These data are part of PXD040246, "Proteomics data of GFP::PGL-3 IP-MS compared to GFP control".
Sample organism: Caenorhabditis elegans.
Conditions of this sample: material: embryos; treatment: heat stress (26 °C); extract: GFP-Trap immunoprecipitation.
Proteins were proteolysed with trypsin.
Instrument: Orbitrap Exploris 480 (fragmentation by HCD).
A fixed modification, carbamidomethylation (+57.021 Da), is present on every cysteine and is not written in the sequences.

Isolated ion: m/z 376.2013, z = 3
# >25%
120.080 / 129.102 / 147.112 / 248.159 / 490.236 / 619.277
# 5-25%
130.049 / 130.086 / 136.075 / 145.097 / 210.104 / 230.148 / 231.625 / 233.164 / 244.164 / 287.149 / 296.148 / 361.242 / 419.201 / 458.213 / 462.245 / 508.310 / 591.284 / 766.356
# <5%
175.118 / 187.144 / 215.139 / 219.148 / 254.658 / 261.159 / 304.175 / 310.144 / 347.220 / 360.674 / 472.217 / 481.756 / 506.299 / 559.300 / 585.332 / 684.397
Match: FRDAEFLTK
Estimated confidence: very high, 99%
Formula: C52H79N13O15; Calculated monoisotopic mass: 1125.5819 Da; Precursor mass error: +0.2 ppm; Matched intensity: 82%; Backbone bonds with an ion: 7 of 8; Stretches of unproven order: F1-R2
Peak identities:
y1	147.112
y2	248.159
y3	361.242
y4	508.310
y4(2+)	254.658
b2	304.175
b3	419.201
b3(2+)	210.104
b4	490.236
b5	619.277
b5(2+)	310.144
y1-H2O	129.102
y1-NH3	130.086
y2-H2O	230.148
b2-NH3	287.149
a4	462.245
a5	591.284
internal LT-CO	187.144
internal LT	215.139
internal FL-CO	233.164
internal FL	261.159
imm(F)	120.080